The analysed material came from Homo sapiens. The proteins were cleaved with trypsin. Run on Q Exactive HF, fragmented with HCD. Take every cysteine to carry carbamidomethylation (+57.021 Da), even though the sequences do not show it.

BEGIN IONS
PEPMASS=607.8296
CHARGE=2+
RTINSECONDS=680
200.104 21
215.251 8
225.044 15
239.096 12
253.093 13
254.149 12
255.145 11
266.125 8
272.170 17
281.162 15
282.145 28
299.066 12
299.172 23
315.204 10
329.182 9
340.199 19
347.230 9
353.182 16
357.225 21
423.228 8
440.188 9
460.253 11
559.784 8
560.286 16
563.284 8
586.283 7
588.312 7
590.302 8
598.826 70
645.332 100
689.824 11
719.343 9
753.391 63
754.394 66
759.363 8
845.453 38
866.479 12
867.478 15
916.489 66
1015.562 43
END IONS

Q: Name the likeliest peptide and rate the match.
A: QAVAK(lac)GQSTPR, 90%

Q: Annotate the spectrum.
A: 200.10 b2, 255.15 y2-NH3, 272.17 y2, 281.16 b3-H2O, 282.15 b3-NH3, 299.17 b3, 329.18 int(AK(lac)G), 353.18 b4-NH3, 423.23 y7 2+, 460.25 y4, 588.31 y5, 598.83 precursor-H2O 2+, 645.33 y6, 845.45 y7, 916.49 y8, 1015.56 y9